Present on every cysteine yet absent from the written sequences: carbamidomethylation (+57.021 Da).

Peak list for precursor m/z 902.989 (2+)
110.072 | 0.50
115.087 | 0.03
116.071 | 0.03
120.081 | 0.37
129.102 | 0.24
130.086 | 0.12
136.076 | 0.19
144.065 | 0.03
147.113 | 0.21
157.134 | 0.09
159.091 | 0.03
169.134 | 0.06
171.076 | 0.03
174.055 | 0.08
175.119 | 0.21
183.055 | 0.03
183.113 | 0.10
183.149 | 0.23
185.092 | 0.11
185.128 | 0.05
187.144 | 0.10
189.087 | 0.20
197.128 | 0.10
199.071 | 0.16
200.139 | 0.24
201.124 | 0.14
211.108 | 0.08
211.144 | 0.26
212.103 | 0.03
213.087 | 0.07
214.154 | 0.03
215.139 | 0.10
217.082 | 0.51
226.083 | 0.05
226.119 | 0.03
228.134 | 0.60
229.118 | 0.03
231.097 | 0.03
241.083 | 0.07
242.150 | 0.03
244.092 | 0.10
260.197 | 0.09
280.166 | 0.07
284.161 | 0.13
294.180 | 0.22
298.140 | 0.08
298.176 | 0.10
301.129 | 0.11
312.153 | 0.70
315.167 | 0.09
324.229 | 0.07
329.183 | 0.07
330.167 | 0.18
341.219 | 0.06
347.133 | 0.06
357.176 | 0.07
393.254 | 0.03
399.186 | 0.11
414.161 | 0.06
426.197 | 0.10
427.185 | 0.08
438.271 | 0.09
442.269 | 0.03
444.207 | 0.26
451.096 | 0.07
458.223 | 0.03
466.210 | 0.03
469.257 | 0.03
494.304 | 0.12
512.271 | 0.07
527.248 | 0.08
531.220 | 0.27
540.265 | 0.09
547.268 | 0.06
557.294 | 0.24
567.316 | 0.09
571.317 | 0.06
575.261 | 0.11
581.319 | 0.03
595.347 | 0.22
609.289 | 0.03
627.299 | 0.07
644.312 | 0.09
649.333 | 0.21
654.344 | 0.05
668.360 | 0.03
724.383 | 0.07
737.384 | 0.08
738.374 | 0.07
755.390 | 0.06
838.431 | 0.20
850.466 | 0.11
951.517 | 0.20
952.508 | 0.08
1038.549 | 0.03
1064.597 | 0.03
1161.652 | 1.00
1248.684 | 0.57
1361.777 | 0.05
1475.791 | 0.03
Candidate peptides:
#1 DTLNLSPILNETSIFK | 99%
Mods: none; Molecular formula: C81H133N19O27; Monoisotopic mass: 1803.9618 Da; Bond coverage: 13 of 15; Specificity: one end was not made by the enzyme; Order taken from the database: D1-T2, S13-I14
Ions assigned: {"147.113": "y1", "294.180": "y2", "494.304": "y4", "595.347": "y5", "724.383": "y6", "838.431": "y7", "951.517": "y8", "1064.597": "y9", "1161.652": "y10", "1248.684": "y11", "1361.777": "y12", "1475.791": "y13", "217.082": "b2", "330.167": "b3", "444.207": "b4", "557.294": "b5", "129.102": "y1-H2O", "130.086": "y1-NH3", "199.071": "b2-H2O", "312.153": "b3-H2O", "426.197": "b4-H2O", "427.185": "b4-NH3", "540.265": "b5-NH3", "627.299": "b6-NH3", "189.087": "a2", "183.113": "internal LS-H2O", "183.149": "internal PI-CO", "185.092": "internal SP", "187.144": "internal TL-CO", "197.128": "internal TL-H2O", "200.139": "internal LN-CO", "201.124": "internal LS", "211.144": "internal PI", "213.087": "internal ET-H2O", "215.139": "internal TL", "226.083": "internal NE-H2O", "228.134": "internal LN", "231.097": "internal ET", "244.092": "internal NE", "280.166": "internal LSP-H2O", "298.176": "internal LSP", "315.167": "internal NLS", "324.229": "internal PIL", "329.183": "internal TLN", "341.219": "internal LNL", "357.176": "internal LNE", "438.271": "internal PILN", "442.269": "internal TLNL", "458.223": "internal LNET", "567.316": "internal PILNE", "668.360": "internal PILNET", "120.081": "immonium F"}

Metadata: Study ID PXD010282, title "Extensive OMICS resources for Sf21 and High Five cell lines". Organisms in this study: Spodoptera frugiperda and Trichoplusia ni. enzyme=trypsin. Peaks come from MaxQuant's processed lists, in which most multiply charged fragments are given as 1+.